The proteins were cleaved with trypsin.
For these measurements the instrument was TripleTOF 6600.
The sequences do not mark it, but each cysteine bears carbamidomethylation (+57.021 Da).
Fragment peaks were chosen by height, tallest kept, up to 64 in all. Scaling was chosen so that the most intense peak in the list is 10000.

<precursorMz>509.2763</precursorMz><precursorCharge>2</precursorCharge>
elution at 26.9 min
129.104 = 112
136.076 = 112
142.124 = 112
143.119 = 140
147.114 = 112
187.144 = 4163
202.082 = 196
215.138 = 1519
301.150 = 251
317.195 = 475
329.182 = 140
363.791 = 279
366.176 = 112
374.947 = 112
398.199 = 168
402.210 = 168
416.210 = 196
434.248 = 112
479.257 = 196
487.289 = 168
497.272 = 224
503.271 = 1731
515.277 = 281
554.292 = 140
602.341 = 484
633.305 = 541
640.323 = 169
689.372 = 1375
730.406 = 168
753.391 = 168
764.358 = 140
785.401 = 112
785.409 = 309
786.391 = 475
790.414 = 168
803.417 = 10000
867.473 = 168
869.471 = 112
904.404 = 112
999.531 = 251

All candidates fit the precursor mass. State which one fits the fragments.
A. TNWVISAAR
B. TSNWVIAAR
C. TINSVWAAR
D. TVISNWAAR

C. b and y ions with a match: 1 for A, 1 for B, 10 for C and 3 for D.

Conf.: almost certain
What each peak is: 187.144 is a2 | 202.082 is int(NS) | 215.138 is b2 | 301.150 is int(NSV) | 317.195 is y3 | 329.182 is b3 | 398.199 is b4-H2O | 402.210 is y7(2+) | 416.210 is b4 | 487.289 is a5 | 497.272 is b5-H2O | 503.271 is y4 | 515.277 is b5 | 602.341 is y5 | 689.372 is y6 | 785.409 is y7-H2O | 786.391 is y7-NH3 | 803.417 is y7